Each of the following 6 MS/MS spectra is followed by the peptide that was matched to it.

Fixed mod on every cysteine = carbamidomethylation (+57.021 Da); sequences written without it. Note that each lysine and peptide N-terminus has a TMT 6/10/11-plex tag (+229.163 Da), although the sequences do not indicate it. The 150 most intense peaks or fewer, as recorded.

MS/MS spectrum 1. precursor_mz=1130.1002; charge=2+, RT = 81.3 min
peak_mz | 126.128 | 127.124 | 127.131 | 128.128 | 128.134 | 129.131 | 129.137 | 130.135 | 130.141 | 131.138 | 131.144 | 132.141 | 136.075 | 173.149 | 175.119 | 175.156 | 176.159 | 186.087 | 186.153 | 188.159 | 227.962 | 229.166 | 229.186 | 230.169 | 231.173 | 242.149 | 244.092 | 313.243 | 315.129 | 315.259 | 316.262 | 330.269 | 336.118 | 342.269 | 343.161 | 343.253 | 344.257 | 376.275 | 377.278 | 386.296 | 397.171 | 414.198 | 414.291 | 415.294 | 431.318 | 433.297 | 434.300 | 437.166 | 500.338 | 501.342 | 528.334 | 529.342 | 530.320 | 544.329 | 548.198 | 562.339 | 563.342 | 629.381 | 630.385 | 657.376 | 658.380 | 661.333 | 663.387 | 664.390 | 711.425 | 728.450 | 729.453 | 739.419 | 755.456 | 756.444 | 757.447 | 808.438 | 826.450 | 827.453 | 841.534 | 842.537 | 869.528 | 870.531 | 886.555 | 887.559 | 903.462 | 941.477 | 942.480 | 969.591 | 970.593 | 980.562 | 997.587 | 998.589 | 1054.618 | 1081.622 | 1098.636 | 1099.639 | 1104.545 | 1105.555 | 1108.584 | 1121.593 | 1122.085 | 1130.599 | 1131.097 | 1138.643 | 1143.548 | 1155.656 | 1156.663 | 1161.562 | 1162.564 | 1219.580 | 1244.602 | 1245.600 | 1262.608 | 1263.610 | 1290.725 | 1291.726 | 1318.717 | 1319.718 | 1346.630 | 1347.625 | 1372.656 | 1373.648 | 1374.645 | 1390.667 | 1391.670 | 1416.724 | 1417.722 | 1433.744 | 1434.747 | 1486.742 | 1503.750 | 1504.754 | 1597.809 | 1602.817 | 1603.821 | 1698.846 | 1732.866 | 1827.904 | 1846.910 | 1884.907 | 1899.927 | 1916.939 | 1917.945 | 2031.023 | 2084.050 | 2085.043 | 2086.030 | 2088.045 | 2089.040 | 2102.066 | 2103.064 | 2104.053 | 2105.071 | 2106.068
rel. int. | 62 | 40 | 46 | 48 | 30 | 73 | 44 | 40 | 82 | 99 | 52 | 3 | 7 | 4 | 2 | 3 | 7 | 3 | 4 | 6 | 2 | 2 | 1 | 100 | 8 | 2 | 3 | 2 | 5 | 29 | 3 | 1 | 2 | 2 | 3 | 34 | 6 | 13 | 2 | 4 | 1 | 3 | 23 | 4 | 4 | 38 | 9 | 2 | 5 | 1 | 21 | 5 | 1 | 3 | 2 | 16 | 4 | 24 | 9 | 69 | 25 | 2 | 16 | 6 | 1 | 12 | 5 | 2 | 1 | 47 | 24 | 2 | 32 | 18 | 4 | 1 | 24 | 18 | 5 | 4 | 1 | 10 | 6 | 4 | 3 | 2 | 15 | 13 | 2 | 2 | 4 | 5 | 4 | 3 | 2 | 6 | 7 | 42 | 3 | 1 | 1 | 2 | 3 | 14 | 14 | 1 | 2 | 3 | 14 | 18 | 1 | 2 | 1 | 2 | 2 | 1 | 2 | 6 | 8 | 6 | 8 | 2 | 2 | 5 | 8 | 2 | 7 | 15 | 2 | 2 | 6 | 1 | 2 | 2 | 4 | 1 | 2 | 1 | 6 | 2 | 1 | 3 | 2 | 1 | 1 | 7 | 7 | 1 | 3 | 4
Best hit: IANEVLQTGYDYTEGK
Estimated confidence: 0.99
Elemental formula: C95[13C]8H161N21[15N]2O33 | Matched intensity: 89%
Assigned peaks: [(126.128, "tag reporter"), (127.124, "tag reporter"), (127.131, "tag reporter"), (128.128, "tag reporter"), (128.134, "tag reporter"), (129.131, "tag reporter"), (129.137, "tag reporter"), (130.135, "tag reporter"), (130.141, "tag reporter"), (131.138, "tag reporter"), (131.144, "tag reporter"), (132.141, "tag reporter M+1"), (136.075, "immonium Y"), (186.087, "int. AN"), (230.169, "whole tag"), (231.173, "whole tag M+1"), (242.149, "int. LQ"), (244.092, "int. NE"), (315.129, "int. ANE"), (315.259, "a1"), (316.262, "a1 M+1"), (336.118, "int. GYD"), (343.161, "int. NEV"), (343.253, "b1"), (344.257, "b1 M+1"), (376.275, "y1"), (377.278, "y1 M+1"), (386.296, "a2"), (414.198, "int. ANEV"), (414.291, "b2"), (415.294, "b2 M+1"), (433.297, "y2"), (434.300, "y2 M+1"), (437.166, "int. TGYD"), (500.338, "a3"), (501.342, "a3 M+1"), (528.334, "b3"), (529.342, "b3 M+1"), (544.329, "y3-H2O"), (562.339, "y3"), (563.342, "y3 M+1"), (629.381, "a4"), (630.385, "a4 M+1"), (657.376, "b4"), (658.380, "b4 M+1"), (663.387, "y4"), (664.390, "y4 M+1"), (728.450, "a5"), (729.453, "a5 M+1"), (739.419, "b5-NH3"), (756.444, "b5"), (757.447, "b5 M+1"), (808.438, "y5-H2O"), (826.450, "y5"), (827.453, "y5 M+1"), (841.534, "a6"), (842.537, "a6 M+1"), (869.528, "b6"), (870.531, "b6 M+1"), (941.477, "y6"), (942.480, "y6 M+1"), (969.591, "a7"), (970.593, "a7 M+1"), (980.562, "b7-NH3"), (997.587, "b7"), (998.589, "b7 M+1"), (1098.636, "b8"), (1099.639, "b8 M+1"), (1104.545, "y7"), (1105.555, "y7 M+1"), (1121.593, "p-NH3++"), (1122.085, "p-NH3++ M+1"), (1143.548, "y8-H2O"), (1155.656, "b9"), (1156.663, "b9 M+1"), (1161.562, "y8"), (1162.564, "y8 M+1"), (1244.602, "y9-H2O"), (1245.600, "y9-H2O M+1"), (1262.608, "y9"), (1263.610, "y9 M+1"), (1290.725, "a10"), (1318.717, "b10"), (1372.656, "y10-H2O"), (1373.648, "y10-NH3"), (1374.645, "y10-NH3 M+1"), (1390.667, "y10"), (1391.670, "y10 M+1"), (1416.724, "b11-NH3"), (1417.722, "b11-NH3 M+1"), (1433.744, "b11"), (1434.747, "b11 M+1"), (1503.750, "y11"), (1602.817, "y12"), (1827.904, "y14-H2O"), (1899.927, "y15-NH3"), (1916.939, "y15")]

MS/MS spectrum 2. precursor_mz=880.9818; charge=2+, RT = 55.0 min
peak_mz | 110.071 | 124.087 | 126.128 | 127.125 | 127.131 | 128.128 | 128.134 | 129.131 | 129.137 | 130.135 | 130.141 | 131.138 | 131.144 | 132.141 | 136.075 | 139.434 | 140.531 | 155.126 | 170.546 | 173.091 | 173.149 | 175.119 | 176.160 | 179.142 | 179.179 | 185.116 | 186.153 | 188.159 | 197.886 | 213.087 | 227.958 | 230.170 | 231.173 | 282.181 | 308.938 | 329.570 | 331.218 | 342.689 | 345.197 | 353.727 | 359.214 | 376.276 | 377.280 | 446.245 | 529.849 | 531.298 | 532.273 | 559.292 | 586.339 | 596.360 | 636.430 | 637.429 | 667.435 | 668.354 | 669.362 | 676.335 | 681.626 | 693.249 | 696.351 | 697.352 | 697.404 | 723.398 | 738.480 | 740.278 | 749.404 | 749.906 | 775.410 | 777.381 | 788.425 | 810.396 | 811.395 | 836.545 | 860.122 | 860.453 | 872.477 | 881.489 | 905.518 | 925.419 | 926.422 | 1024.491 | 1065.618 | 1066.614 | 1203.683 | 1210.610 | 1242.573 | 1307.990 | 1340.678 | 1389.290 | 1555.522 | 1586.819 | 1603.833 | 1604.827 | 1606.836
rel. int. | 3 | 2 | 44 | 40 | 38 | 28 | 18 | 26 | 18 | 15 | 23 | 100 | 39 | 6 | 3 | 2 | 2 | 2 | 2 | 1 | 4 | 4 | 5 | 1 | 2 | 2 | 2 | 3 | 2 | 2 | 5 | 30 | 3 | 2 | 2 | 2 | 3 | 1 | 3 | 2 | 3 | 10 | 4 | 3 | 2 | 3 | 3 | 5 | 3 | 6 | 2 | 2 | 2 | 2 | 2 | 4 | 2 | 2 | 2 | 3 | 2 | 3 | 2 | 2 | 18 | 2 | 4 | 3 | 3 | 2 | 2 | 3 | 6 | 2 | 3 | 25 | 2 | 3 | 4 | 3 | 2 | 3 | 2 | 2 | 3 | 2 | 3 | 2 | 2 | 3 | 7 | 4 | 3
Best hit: EAEHGGDVTFLK
Estimated confidence: 0.99
Elemental formula: C73[13C]8H127N17[15N]2O24 | Matched intensity: 71%
Assigned peaks: [(110.071, "immonium H"), (126.128, "tag reporter"), (127.125, "tag reporter"), (127.131, "tag reporter"), (128.128, "tag reporter"), (128.134, "tag reporter"), (129.131, "tag reporter"), (129.137, "tag reporter"), (130.135, "tag reporter"), (130.141, "tag reporter"), (131.138, "tag reporter"), (131.144, "tag reporter"), (132.141, "tag reporter M+1"), (230.170, "whole tag"), (231.173, "whole tag M+1"), (331.218, "a1"), (359.214, "b1"), (376.276, "y1"), (377.280, "y1 M+1"), (531.298, "a3"), (559.292, "b3"), (636.430, "y3"), (668.354, "a4"), (669.362, "a4 M+1"), (696.351, "b4"), (810.396, "b6"), (811.395, "b6 M+1"), (836.545, "y5"), (872.477, "p-NH3++"), (925.419, "b7"), (1024.491, "b8"), (1065.618, "y8")]

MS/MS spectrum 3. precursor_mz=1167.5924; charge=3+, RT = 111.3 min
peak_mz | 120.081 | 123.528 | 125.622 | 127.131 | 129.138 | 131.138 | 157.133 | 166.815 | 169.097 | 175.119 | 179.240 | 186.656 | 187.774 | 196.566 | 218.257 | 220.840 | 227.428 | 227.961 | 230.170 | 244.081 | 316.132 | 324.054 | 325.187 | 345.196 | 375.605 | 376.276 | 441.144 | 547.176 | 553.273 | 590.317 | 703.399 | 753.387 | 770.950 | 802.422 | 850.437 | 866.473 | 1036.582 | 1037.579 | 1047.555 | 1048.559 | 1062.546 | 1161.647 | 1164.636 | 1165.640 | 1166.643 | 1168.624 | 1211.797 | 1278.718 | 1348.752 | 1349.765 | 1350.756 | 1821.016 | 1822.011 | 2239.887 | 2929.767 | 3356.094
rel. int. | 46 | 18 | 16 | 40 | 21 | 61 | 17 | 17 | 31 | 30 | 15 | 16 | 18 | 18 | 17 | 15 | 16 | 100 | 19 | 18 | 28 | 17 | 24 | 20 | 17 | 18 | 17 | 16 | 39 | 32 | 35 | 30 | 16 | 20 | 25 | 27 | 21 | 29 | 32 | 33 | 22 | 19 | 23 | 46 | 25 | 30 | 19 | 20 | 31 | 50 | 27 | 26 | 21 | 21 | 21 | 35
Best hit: MTQIM[Oxidation]FETFNSPAM[Oxidation]YVAIQAVLSLYASGR
Estimated confidence: 0.90
Elemental formula: C154[13C]4H247N36[15N]O46S3 | Matched intensity: 39%
Assigned peaks: [(120.081, "immonium F"), (127.131, "tag reporter"), (129.138, "tag reporter"), (131.138, "tag reporter"), (175.119, "y1"), (230.170, "whole tag"), (316.132, "int. PAM[Oxidation]"), (553.273, "y5"), (590.317, "b3"), (703.399, "b4"), (753.387, "y7"), (850.437, "b5"), (866.473, "y8"), (1036.582, "y10"), (1062.546, "b7-CH4SO"), (1164.636, "y11"), (1348.752, "y13"), (1349.765, "y13 M+1")]

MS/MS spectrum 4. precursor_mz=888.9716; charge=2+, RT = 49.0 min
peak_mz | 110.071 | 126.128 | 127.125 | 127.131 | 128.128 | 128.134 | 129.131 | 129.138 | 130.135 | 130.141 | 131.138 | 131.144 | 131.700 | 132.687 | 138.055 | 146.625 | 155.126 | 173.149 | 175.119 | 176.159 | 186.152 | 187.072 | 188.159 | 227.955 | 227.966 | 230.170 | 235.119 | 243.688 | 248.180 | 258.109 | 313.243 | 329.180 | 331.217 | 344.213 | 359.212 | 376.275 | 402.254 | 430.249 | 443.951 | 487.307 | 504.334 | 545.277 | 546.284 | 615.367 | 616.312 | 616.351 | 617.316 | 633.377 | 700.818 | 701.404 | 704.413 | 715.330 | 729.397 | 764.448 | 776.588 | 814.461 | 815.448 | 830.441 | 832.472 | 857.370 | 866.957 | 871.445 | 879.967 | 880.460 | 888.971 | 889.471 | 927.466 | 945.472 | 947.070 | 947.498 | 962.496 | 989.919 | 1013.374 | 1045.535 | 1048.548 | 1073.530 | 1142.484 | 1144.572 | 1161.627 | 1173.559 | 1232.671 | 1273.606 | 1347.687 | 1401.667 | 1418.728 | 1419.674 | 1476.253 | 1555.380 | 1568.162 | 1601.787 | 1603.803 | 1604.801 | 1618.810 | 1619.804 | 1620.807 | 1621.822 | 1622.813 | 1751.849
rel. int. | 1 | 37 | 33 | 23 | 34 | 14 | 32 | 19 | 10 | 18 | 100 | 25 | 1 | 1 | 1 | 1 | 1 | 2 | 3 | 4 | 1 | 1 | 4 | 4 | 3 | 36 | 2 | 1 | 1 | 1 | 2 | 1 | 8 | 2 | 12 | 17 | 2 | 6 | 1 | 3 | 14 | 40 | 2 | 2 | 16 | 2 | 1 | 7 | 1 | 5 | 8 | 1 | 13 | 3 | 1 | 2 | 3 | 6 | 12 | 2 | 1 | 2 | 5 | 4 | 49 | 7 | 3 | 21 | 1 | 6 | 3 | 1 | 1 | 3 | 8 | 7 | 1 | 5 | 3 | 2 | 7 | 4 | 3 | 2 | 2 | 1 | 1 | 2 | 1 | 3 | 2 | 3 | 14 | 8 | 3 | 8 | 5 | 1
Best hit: EADALTDQAEQK
Estimated confidence: 0.99
Elemental formula: C69[13C]8H127N17[15N]2O28 | Matched intensity: 86%
Assigned peaks: [(126.128, "tag reporter"), (127.125, "tag reporter"), (127.131, "tag reporter"), (128.128, "tag reporter"), (128.134, "tag reporter"), (129.131, "tag reporter"), (129.138, "tag reporter"), (130.135, "tag reporter"), (130.141, "tag reporter"), (131.138, "tag reporter"), (131.144, "tag reporter"), (187.072, "int. AD"), (230.170, "whole tag"), (258.109, "int. EQ"), (331.217, "a1"), (359.212, "b1"), (376.275, "y1"), (402.254, "a2"), (430.249, "b2"), (487.307, "y2-NH3"), (504.334, "y2"), (545.277, "b3"), (546.284, "b3 M+1"), (615.367, "y3-H2O"), (616.312, "b4"), (616.351, "y3-NH3"), (617.316, "b4 M+1"), (633.377, "y3"), (701.404, "a5"), (704.413, "y4"), (729.397, "b5"), (814.461, "y5-H2O"), (815.448, "y5-NH3"), (830.441, "b6"), (832.472, "y5"), (879.967, "p-H2O++"), (888.971, "p++"), (889.471, "p++ M+1"), (927.466, "b7-H2O"), (945.472, "b7"), (947.498, "y6"), (1045.535, "a8"), (1048.548, "y7"), (1073.530, "b8"), (1144.572, "b9"), (1161.627, "y8"), (1232.671, "y9"), (1273.606, "b10"), (1347.687, "y10"), (1401.667, "b11"), (1418.728, "y11")]

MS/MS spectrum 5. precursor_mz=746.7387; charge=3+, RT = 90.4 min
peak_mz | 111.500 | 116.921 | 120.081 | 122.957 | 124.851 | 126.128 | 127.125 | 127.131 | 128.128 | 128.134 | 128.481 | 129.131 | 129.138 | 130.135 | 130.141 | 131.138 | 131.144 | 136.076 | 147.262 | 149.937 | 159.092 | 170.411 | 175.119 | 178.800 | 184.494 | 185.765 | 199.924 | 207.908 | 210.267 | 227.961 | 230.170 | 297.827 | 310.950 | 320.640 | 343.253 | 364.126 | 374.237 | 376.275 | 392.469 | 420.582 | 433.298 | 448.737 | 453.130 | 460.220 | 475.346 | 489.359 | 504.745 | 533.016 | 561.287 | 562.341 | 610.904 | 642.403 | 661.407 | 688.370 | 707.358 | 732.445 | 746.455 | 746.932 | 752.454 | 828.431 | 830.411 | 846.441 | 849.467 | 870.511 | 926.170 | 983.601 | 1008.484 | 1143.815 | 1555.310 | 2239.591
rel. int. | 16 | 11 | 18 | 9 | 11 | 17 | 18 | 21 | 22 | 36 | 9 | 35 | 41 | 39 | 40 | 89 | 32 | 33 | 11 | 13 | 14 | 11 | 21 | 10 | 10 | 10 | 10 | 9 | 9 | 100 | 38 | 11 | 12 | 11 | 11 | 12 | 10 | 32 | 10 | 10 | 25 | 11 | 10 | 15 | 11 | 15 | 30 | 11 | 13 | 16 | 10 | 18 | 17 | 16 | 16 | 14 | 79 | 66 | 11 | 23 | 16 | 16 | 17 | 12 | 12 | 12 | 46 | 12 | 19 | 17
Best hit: FNDTTEALAAATAAVEGK
Estimated confidence: 0.90
Elemental formula: C92[13C]8H162N22[15N]2O33 | Matched intensity: 41%
Assigned peaks: [(120.081, "immonium F"), (126.128, "tag reporter"), (127.125, "tag reporter"), (127.131, "tag reporter"), (128.128, "tag reporter"), (128.134, "tag reporter"), (129.131, "tag reporter"), (129.138, "tag reporter"), (130.135, "tag reporter"), (130.141, "tag reporter"), (131.138, "tag reporter"), (131.144, "tag reporter"), (230.170, "whole tag"), (376.275, "y1"), (433.298, "y2"), (562.341, "y3"), (661.407, "y4"), (707.358, "b4"), (732.445, "y5"), (1008.484, "b7")]

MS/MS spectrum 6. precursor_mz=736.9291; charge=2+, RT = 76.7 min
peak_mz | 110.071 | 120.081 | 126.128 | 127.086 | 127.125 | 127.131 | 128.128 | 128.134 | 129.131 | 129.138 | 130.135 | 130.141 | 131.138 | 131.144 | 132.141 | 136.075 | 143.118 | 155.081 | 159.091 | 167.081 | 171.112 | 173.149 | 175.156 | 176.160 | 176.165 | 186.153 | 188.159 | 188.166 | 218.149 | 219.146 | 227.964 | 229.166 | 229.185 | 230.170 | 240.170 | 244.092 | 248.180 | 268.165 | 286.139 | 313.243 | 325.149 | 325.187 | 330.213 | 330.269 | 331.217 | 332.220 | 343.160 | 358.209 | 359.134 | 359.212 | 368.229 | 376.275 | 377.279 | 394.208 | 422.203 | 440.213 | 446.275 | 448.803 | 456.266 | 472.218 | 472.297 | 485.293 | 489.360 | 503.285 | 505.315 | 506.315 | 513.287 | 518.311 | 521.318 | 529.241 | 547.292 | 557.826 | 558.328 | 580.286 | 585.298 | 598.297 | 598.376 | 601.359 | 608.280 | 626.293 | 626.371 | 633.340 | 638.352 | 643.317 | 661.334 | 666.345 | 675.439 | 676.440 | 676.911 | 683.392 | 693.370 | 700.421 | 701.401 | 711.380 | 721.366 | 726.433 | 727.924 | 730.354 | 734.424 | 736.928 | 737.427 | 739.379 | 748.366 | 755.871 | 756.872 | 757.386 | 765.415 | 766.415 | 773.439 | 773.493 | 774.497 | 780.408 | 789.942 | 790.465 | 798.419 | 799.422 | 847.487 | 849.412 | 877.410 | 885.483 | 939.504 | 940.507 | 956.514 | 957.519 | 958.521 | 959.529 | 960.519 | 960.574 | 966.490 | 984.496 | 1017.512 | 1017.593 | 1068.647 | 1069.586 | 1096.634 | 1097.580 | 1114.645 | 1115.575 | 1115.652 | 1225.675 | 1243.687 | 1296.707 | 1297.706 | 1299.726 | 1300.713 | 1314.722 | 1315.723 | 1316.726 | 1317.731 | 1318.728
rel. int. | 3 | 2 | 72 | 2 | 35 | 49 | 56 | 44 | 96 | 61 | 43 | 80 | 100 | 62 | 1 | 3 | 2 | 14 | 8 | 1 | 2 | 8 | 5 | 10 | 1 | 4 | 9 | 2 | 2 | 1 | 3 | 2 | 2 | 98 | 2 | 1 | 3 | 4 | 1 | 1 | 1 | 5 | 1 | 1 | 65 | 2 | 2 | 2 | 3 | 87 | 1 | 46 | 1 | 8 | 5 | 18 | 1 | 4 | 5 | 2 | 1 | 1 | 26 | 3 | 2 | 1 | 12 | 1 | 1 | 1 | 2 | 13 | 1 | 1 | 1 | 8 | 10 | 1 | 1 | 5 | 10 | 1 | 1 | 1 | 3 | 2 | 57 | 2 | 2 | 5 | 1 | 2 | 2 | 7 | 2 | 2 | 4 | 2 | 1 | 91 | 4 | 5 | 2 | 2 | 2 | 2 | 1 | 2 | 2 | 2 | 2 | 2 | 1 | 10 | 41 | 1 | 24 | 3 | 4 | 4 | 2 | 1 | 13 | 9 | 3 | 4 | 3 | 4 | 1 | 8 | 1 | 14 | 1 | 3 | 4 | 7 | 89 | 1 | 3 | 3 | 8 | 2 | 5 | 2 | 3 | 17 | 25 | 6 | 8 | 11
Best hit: EPGLGDWLK
Estimated confidence: 0.99
Elemental formula: C63[13C]8H111N13[15N]2O18 | Matched intensity: 83%
Assigned peaks: [(126.128, "tag reporter"), (127.086, "int. PG-CO"), (127.125, "tag reporter"), (127.131, "tag reporter"), (128.128, "tag reporter"), (128.134, "tag reporter"), (129.131, "tag reporter"), (129.138, "tag reporter"), (130.135, "tag reporter"), (130.141, "tag reporter"), (131.138, "tag reporter"), (131.144, "tag reporter"), (132.141, "tag reporter M+1"), (143.118, "int. GL-CO"), (155.081, "int. PG"), (159.091, "immonium W"), (171.112, "int. GL"), (230.170, "whole tag"), (268.165, "int. PGL"), (286.139, "int. LGD"), (325.187, "int. PGLG"), (331.217, "a1"), (332.220, "a1 M+1"), (343.160, "int. GLGD"), (359.134, "int. GDW"), (359.212, "b1"), (376.275, "y1"), (377.279, "y1 M+1"), (440.213, "int. PGLGD"), (456.266, "b2"), (472.218, "int. LGDW"), (485.293, "a3"), (489.360, "y2"), (513.287, "b3"), (557.826, "y8++"), (558.328, "y8++ M+1"), (598.376, "a4"), (626.293, "int. PGLGDW"), (626.371, "b4"), (675.439, "y3"), (676.440, "y3 M+1"), (683.392, "b5"), (727.924, "p-H2O++"), (736.928, "p++"), (737.427, "p++ M+1"), (773.439, "y4-NH3"), (780.408, "b6-H2O"), (790.465, "y4"), (798.419, "b6"), (799.422, "b6 M+1"), (847.487, "y5"), (960.574, "y6"), (966.490, "b7-H2O"), (984.496, "b7"), (1017.593, "y7"), (1069.586, "a8"), (1096.634, "y8-H2O"), (1097.580, "b8"), (1114.645, "y8"), (1115.652, "y8 M+1")]

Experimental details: Source species: Drosophila melanogaster. 18-24 h embryos lysed in NP40 buffer; anti-HA magnetic bead IP; methanol/chloroform precipitation, trypsin digestion, TMT10plex labelling, pooled; MudPIT (C18/SCX) nanoLC-MS/MS with data-dependent HCD on Orbitrap. The sample: material: embryos; time: 18-24 h after egg laying; extract: anti-HA immunoprecipitation; mixed conditions: BRWD3-HA IP and Oregon-R control IP, 3 replicates each. For digestion, trypsin was used. Peptides were fragmented with HCD and the spectra were recorded on Orbitrap Fusion.